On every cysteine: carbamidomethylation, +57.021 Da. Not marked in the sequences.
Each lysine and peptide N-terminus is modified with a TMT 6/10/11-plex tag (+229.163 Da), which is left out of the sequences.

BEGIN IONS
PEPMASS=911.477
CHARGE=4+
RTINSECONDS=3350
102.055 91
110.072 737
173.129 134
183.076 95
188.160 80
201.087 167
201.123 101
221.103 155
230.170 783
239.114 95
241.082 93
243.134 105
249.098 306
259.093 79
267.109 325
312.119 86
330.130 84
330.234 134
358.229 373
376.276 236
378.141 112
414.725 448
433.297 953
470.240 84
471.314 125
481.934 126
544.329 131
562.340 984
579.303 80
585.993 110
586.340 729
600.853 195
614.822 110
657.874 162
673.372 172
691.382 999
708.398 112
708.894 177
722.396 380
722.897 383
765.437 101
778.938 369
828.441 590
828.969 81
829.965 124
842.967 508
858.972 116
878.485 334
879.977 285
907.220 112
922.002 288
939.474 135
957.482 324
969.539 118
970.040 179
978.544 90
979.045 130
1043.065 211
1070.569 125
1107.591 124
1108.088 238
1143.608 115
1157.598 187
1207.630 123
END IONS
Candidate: QIDQEKSELQASLE(me)E(me)AEASLEHEEGK
Confidence: 0.55
Competing matches: QIDQEKSELQASLE(me)EAE(me)ASLEHEEGK (0.10); QIDQEKSELQASLEE(me)AE(me)ASLEHEEGK (0.10)
Fragment assignments for the leading candidate:
| m/z | ion |
|---|---|
| 102.055 | imm. E |
| 110.072 | imm. H |
| 173.129 | internal-SL-28 |
| 183.076 | internal-AE-18 |
| 201.087 | internal-AE |
| 201.123 | internal-SL |
| 230.170 | intact tag |
| 239.114 | internal-EH-28 |
| 241.082 | internal-EE-18 |
| 243.134 | internal-EL |
| 249.098 | internal-EH-18 |
| 259.093 | internal-EE |
| 267.109 | internal-EH |
| 330.234 | a1 |
| 358.229 | b1 |
| 376.276 | y1 |
| 414.725 | y5^2 |
| 433.297 | y2 |
| 470.240 | y6-18^2 |
| 471.314 | b2 |
| 544.329 | y3-18 |
| 562.340 | y3 |
| 579.303 | y8^2 |
| 586.340 | b3 |
| 600.853 | b6^2 |
| 614.822 | y9^2 |
| 673.372 | y4-18 |
| 691.382 | y4 |
| 708.894 | b8^2 |
| 765.437 | b9^2 |
| 828.441 | y5 |
| 907.220 | prec-17^4 |
| 939.474 | y6-18 |
| 957.482 | y6 |
| 1070.569 | y7 |
| 1108.088 | b15^2 |
| 1143.608 | b16^2 |
| 1157.598 | y8 |

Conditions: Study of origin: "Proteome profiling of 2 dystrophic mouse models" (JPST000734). The sample under study is from Mus musculus. Sample conditions: strain: C57BL/6 background; material: tibialis anterior muscle; health: mixed: healthy and Duchenne muscular dystrophy models; time: 16 weeks of age; multiplexed genotypes: wild type, mdx, mdx52 (3 mice each); fraction: IEF fraction 28. Digest: trypsin. Acquisition details: instrument Q Exactive, fragmentation HCD.